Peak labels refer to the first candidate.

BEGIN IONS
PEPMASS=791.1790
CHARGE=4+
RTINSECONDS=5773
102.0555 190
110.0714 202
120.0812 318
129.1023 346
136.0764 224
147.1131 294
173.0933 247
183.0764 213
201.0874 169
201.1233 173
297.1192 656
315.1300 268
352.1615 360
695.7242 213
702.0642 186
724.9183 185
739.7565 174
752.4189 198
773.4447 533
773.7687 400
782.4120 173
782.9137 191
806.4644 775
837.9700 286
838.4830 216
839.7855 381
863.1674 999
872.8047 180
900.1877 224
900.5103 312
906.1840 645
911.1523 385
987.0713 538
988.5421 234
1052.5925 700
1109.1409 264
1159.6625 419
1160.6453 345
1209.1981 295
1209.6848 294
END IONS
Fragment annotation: 147.1131 = y1+ +K, 724.9183 = y13++, 837.9700 = y15++ +PE, 987.0713 = y18++ +GLK, 1052.5925 = y19++ +M, 702.0642 = y19+++, 1109.1409 = y20++ +I, 739.7565 = y20+++, 1159.6625 = y21++ +T, 773.4447 = y21+++, 1209.1981 = y22++ +V, 806.4644 = y22+++, 863.1674 = y24+++ +GI, 906.1840 = y25+++ +E, 201.0874 = b2+ +EA, 315.1300 = b3+ +N, 911.1523 = b25+++, 129.1023 = y1-H2O+, 183.0764 = b2-H2O+, 297.1192 = b3-H2O+, 102.0555 = a1+, 173.0933 = a2+, 201.1233 = int(VT), 136.0764 = Y immonium
Hits:
* EANMEGIVTIMGLKPETRYSVRLAALNGK	90%
Molecular formula: C137H233N39O42S2; Backbone bonds with an ion: 13 of 28; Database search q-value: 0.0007; Source protein: Neural cell adhesion molecule 1 (Ncam1, P13595); Position in protein: 555-583; Order not shown by the fragments: E1-A2, G6-I7, G12-K14, P15-E16, T17-A25, L26-G28

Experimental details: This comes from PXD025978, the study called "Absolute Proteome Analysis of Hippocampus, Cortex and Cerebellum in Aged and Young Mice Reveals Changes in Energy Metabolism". This one is from Mus musculus. Conditions of this sample: strain: C57BL/10J; extract: SDS lysate, MED FASP LysC and trypsin digest. The protein sample was treated with trypsin for digestion. The instrument in this experiment was Q Exactive HF; ions were fragmented by HCD.